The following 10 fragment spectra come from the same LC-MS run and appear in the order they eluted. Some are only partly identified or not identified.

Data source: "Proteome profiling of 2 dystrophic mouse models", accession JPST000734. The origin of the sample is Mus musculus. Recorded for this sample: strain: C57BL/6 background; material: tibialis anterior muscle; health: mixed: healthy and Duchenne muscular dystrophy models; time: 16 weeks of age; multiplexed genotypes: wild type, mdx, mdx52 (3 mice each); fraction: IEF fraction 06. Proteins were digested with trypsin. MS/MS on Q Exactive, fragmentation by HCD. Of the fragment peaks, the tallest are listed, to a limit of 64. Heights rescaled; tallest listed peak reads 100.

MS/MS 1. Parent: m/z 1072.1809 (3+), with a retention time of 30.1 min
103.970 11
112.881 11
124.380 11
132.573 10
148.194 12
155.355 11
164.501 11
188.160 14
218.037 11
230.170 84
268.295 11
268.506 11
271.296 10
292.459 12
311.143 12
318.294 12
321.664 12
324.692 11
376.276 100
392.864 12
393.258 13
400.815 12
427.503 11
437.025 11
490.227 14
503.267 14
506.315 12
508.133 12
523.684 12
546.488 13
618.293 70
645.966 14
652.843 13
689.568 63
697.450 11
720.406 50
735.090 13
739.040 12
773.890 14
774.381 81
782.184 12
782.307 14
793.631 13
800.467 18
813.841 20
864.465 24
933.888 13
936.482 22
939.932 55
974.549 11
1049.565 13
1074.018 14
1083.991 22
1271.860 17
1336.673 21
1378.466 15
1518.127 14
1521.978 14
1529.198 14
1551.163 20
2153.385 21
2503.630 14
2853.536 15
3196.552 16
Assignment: [TMT6plex]-SGEN[Deamidated]EAQK[TMT6plex]EDSEDTGELSESQEK[TMT6plex]
Probability correct: 90%
What each peak is:
230.170	intact tag
376.276	y1
503.267	b3
618.293	b4
720.406	y4
774.381	b10^2
936.482	y6
939.932	b13^2
1049.565	y7
1336.673	y10

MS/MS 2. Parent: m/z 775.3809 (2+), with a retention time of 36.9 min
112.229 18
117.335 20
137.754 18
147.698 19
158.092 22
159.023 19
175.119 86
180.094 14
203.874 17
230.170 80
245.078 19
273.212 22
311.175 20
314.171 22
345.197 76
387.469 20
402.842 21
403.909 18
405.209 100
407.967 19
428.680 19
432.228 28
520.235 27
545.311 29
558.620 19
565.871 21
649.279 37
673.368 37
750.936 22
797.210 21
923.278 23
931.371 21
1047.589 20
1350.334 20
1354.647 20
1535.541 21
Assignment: [TMT6plex]-DSIQLDEDSE[Methyl]R
Probability correct: 85%
What each peak is:
158.092	y1-17
175.119	y1
230.170	intact tag
245.078	int DE
345.197	b1
405.209	y3
432.228	b2
520.235	y4
545.311	b3
649.279	y5
673.368	b4

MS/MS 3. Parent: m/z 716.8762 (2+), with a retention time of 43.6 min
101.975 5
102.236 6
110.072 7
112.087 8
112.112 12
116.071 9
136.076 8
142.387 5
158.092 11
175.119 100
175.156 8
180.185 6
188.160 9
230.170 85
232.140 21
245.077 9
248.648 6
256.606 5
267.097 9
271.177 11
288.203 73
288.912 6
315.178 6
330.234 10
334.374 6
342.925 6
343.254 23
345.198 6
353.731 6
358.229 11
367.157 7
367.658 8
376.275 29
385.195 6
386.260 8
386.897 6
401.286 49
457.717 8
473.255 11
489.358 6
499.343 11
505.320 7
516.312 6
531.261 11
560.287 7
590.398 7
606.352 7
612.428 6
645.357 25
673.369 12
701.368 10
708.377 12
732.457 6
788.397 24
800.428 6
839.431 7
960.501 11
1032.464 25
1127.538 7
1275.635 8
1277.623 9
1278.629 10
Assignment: [TMT6plex]-QN[Deamidated]SLDEDLIR
Probability correct: 98%
What each peak is:
112.087	Imm-R-17
158.092	y1-17
175.119	y1
230.170	intact tag
245.077	int DE
271.177	y2-17
288.203	y2
330.234	a1
358.229	b1
401.286	y3
473.255	b2
516.312	y4
560.287	b3
645.357	y5
673.369	b4
788.397	b5
960.501	y8
1032.464	b7
1127.538	b8-18

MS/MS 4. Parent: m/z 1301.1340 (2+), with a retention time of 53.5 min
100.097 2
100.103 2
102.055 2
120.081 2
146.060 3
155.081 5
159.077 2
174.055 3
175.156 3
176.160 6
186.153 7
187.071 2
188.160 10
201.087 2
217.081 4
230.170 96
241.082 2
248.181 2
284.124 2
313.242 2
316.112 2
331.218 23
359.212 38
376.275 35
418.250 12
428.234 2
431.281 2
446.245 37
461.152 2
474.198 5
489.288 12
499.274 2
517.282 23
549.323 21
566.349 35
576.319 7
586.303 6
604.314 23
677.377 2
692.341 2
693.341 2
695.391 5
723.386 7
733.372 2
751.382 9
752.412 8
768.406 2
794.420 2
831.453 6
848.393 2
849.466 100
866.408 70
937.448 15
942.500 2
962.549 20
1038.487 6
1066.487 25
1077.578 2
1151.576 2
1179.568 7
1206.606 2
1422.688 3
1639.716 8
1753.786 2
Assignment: [TMT6plex]-ESASFDAEISEEDIPGEW[Trp->Kynurenin]K[TMT6plex]
Probability correct: 90%
What each peak is:
102.055	Imm-E
120.081	Imm-F
155.081	int PG
159.077	int SA
187.071	int DA
201.087	int AE
217.081	int SE
230.170	intact tag
284.124	int PGE
316.112	int DAE
331.218	a1
359.212	b1
376.275	y1
418.250	a2
428.234	b2-18
446.245	b2
461.152	int SEED
474.198	int PGEW[Trp->Kynurenin]
489.288	a3
499.274	b3-18
517.282	b3
549.323	y2-17
566.349	y2
576.319	a4
586.303	b4-18
604.314	b4
677.377	y3-18
695.391	y3
723.386	a5
733.372	b5-18
751.382	b5
752.412	y4
831.453	y5-18
848.393	b6-18
849.466	y5
866.408	b6
937.448	b7
962.549	y6
1038.487	a8
1066.487	b8
1077.578	y7
1151.576	a9
1179.568	b9
1422.688	y10
1639.716	b13

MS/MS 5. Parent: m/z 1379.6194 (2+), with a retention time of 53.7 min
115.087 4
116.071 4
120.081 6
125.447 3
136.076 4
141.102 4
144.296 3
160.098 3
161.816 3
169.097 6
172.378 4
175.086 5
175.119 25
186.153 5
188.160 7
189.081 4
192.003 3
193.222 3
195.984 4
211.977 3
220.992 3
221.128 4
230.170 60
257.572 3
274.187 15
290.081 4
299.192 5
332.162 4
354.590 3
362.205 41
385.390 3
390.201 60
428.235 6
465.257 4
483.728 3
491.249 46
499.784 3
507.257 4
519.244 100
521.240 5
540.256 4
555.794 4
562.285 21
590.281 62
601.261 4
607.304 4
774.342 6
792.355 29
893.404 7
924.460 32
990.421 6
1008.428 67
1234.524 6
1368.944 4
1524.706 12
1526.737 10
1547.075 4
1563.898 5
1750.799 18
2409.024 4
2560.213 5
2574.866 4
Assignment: [TMT6plex]-C[Carbamidomethyl]EAW[Oxidation]TDPEPGPAYDLTFC[Carbamidomethyl]EVR
Probability correct: 90%
What each peak is:
120.081	Imm-F
136.076	Imm-Y
141.102	int PA-28
169.097	int PA
175.119	y1
230.170	intact tag
274.187	y2
290.081	int C[Carbamidomethyl]E
332.162	int PAY
362.205	a1
390.201	b1
491.249	a2
519.244	b2
562.285	a3
590.281	b3
601.261	int PGPAYD
774.342	b4-18
792.355	b4
893.404	b5
924.460	y7
990.421	b6-18
1008.428	b6
1234.524	b8
1524.706	y13
1750.799	y15

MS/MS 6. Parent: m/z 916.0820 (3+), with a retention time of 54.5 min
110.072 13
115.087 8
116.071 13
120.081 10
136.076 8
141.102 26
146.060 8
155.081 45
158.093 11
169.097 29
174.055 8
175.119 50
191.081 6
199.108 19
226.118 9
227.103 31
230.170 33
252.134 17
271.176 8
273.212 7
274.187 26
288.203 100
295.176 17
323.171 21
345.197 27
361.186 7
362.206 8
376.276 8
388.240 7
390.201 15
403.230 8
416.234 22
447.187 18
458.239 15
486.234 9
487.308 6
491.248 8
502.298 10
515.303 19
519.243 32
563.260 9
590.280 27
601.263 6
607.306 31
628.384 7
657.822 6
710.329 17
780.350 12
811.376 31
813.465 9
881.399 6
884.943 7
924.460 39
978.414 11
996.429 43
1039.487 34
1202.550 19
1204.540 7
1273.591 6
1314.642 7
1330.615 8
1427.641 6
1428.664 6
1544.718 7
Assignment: [TMT6plex]-C[Carbamidomethyl]EAW[Trp->Kynurenin]TDPEPGPAYDLTFC[Carbamidomethyl]EVR
Probability correct: 90%
What each peak is:
120.081	Imm-F
136.076	Imm-Y
141.102	int PA-28
155.081	int PG
158.093	y1-17
169.097	int PA
175.119	y1
199.108	int PE-28
226.118	int GPA
227.103	int PE
230.170	intact tag
252.134	int PGP
274.187	y2
323.171	int PGPA
362.206	a1
390.201	b1
403.230	y3
447.187	int PAYD
486.234	int PGPAY
491.248	a2
519.243	b2
563.260	y4
590.280	b3
601.263	int PGPAYD
710.329	y5
780.350	b4
811.376	y6
881.399	b5
924.460	y7
978.414	b6-18
996.429	b6
1039.487	y8
1202.550	y9
1273.591	y10

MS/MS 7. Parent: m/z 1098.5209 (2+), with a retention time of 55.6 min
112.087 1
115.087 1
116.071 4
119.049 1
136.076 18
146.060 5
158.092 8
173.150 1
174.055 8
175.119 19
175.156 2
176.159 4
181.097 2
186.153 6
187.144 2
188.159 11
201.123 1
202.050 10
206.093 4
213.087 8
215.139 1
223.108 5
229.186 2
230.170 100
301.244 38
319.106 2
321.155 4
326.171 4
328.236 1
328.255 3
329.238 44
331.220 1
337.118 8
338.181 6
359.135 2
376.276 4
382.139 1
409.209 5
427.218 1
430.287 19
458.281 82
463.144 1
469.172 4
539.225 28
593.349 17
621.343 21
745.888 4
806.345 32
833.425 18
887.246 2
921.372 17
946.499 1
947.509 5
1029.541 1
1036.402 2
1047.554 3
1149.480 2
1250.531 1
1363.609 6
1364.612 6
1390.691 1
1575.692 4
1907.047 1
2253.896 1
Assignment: [TMT6plex]-VEYPDLTIDDSYW[Dioxidation]YR
Probability correct: 90%
What each peak is:
112.087	Imm-R-17
136.076	Imm-Y
158.092	y1-17
175.119	y1
187.144	int LT-28
213.087	int PD
215.139	int LT
230.170	intact tag
301.244	a1
321.155	y2-17
326.171	int PDL
329.238	b1
338.181	y2
382.139	int YW[Dioxidation]
427.218	int PDLT
430.287	a2
458.281	b2
469.172	int SYW[Dioxidation]
539.225	y3-17
593.349	a3
621.343	b3
806.345	y5
833.425	b5
921.372	y6
946.499	b6
1029.541	b7-18
1036.402	y7
1047.554	b7
1149.480	y8
1250.531	y9
1363.609	y10
1364.612	y10 13C
1390.691	b10
1575.692	y12

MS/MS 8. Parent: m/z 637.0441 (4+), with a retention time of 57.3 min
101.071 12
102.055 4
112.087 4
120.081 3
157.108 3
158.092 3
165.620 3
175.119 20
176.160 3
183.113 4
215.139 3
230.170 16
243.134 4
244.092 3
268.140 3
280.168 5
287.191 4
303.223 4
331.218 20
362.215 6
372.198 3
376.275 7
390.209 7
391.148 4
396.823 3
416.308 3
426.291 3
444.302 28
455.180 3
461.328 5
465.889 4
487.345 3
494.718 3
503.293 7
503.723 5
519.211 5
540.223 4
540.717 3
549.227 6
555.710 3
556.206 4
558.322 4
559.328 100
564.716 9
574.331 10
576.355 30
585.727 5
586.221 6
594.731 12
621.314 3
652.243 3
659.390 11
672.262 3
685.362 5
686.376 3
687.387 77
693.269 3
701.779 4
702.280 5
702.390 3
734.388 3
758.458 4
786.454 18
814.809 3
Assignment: [TMT6plex]-TLDQVLEDVDQC[Carbamidomethyl]C[Carbamidomethyl]QALSQR with a calcium ion in place of two protons (+37.947 Da); the site is not settled
Probability correct: 90%
What each peak is:
101.071	Imm-Q
102.055	Imm-E
112.087	Imm-R-17
157.108	y1-18
158.092	y1-17
175.119	y1
215.139	int LE-28
230.170	intact tag
243.134	int LE
244.092	int DQ
303.223	a1
331.218	b1
372.198	y3-18
390.209	y3
416.308	a2
426.291	b2-18
444.302	b2
503.293	y4
559.328	b3
574.331	y5
652.243	y10^2
659.390	a4
685.362	y6-17
687.387	b4
693.269	y11-17^2
701.779	y11^2
702.280	y11^2 13C
702.390	y6
758.458	a5
786.454	b5
814.809	y13-18^2

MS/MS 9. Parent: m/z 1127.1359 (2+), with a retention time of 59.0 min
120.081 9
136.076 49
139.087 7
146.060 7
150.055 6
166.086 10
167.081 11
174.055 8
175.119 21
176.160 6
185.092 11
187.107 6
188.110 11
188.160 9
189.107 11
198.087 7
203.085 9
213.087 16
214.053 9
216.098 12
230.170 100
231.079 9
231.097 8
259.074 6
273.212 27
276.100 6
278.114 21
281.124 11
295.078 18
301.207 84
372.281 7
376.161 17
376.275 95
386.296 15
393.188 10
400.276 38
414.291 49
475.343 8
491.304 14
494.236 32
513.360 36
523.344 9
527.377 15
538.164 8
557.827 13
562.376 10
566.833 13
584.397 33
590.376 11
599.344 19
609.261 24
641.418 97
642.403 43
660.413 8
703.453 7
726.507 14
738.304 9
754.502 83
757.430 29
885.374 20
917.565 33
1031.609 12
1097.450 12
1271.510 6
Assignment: [TMT6plex]-AIIDN[Deamidated]TESYSLLIVDK[TMT6plex]
Probability correct: 99%
What each peak is:
136.076	Imm-Y
230.170	intact tag
273.212	a1
301.207	b1
376.275	y1
386.296	a2
414.291	b2
491.304	y2
527.377	b3
590.376	y3
642.403	b4
703.453	y4
757.430	b5

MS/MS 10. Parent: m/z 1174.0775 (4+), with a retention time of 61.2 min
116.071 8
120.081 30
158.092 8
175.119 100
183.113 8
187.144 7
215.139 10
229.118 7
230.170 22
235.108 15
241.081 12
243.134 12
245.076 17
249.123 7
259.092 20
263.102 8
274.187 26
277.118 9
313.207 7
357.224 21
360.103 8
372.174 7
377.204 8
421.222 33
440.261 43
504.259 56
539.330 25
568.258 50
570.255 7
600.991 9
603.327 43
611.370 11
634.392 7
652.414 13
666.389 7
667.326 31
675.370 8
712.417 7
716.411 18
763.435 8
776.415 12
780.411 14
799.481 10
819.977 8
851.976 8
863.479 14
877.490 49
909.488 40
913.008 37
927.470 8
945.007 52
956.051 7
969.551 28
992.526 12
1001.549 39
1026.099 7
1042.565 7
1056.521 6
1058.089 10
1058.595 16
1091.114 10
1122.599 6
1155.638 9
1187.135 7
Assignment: [TMT6plex]-M[Oxidation]LGQTPTK[TMT6plex]EELDAIIEEVDEDGSGTIDFEEFLVM[Dioxidation]MVR
Probability correct: 45%
Not ruled out: [TMT6plex]-M[Oxidation]LGQTPTK[TMT6plex]EELDAIIEEVDEDGSGTIDFEEFLVMM[Dioxidation]VR [40%]
What each peak is (best match):
120.081	Imm-F
158.092	y1-17
175.119	y1
187.144	int TI-28
215.139	int TI
229.118	int LD
230.170	intact tag
235.108	int DF-28
241.081	int EE-18
243.134	int EL
245.076	int DE
249.123	int FE-28
259.092	int EE
263.102	int DF
274.187	y2
277.118	int FE
360.103	int DED
372.174	int EEL
377.204	b1
568.258	y4
611.370	b4-64
666.389	b8^2
667.326	y5
675.370	b4
712.417	b5-64
776.415	b5
780.411	y6
851.976	b11^2
909.488	b12^2
927.470	y7
945.007	b13^2
1001.549	b14^2
1056.521	y8
1058.089	b15^2
1058.595	b15^2 13C
1187.135	b17^2